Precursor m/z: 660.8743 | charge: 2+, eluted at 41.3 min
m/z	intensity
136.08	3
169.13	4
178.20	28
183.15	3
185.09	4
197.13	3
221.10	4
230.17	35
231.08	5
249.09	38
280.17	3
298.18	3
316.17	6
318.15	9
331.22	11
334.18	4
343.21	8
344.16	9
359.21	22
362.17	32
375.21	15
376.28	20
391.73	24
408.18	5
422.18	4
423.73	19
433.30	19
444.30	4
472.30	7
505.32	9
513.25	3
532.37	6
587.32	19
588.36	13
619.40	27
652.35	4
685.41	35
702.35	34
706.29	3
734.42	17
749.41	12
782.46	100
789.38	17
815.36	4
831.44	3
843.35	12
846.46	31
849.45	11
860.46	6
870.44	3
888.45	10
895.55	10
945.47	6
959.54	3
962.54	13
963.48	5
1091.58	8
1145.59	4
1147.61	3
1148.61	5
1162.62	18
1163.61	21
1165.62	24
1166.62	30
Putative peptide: (tmt)-EIDDSVGK(tmt) 99%
Molecular formula: C51[13C]8H99N11[15N]2O20 | Error: +0.2 ppm | Intensity explained: 33% | Bond coverage: 7 of 7 | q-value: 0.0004 | From protein: N-acetylgalactosamine-6-sulfatase (Galns, Q571E4) | Residues: 258-265 | Species: Mus musculus | Precursor neutral mass: 1319.734 Da
Peak annotations: y1 (376.28); y2 (433.30); y3 (532.37); y4 (619.40); y5 (734.42); y6 (849.45); y7 (962.54); b1 (359.21); b2 (472.30); b3 (587.32); b4 (702.35); b5 (789.38); b6 (888.45); b7 (945.47); y6-H2O (831.44); b6-H2O (870.44); a1 (331.22); a2 (444.30); a6 (860.46); whole tag (230.17)

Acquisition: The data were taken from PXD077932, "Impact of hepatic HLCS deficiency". The sample material stems from Mus musculus. Sample conditions: run type: fraction series; material: liver; genotype: Hlcs floxed; time: 24 h fasted; tmt mix: eGFP-injected control and iCre-injected Hlcs liver knockout; fraction: 21. Cleaved with trypsin. MS2 spectra: HCD, acquired on Orbitrap Fusion Lumos.